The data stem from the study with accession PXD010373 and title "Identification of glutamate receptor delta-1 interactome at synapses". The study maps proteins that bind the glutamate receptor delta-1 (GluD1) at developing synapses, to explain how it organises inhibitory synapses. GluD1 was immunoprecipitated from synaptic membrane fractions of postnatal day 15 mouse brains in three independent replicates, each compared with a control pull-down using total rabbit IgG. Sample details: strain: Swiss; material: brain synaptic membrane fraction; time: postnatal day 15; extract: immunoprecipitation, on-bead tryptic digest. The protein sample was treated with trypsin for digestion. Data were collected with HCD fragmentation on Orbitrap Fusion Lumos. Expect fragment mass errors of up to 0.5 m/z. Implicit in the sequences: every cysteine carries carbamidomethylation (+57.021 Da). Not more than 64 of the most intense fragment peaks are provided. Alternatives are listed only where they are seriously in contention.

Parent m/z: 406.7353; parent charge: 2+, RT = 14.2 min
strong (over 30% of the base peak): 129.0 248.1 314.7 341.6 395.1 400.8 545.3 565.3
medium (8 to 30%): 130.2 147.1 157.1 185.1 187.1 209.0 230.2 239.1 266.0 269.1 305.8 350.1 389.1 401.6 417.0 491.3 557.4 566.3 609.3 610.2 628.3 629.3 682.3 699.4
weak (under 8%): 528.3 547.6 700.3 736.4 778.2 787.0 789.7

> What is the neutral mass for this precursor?
811.456 Da [(m/z − 1.00728) × 2].

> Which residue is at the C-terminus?
That is lysine (K).

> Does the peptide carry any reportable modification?
None.

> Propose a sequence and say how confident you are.
LAHKDTK
Probability correct: 0.99

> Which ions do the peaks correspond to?
129.0	y1-18
147.1	y1
157.1	a2
185.1	b2
230.2	y2-18
248.1	y2
305.8	y5-18^2
314.7	y5^2
350.1	y6^2
491.3	y4
565.3	b5
566.3	b5 M+1
628.3	y5
629.3	y5 M+1
682.3	y6-17
699.4	y6
700.3	y6 M+1

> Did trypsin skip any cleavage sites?
1 in total, after K4.

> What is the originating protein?
Neurofibromin (Nf1, Q04690), residues 1748 to 1754.

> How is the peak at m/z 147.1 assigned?
The annotation at m/z 147.1 is y1, which stands for the last residue (K), charge 1+.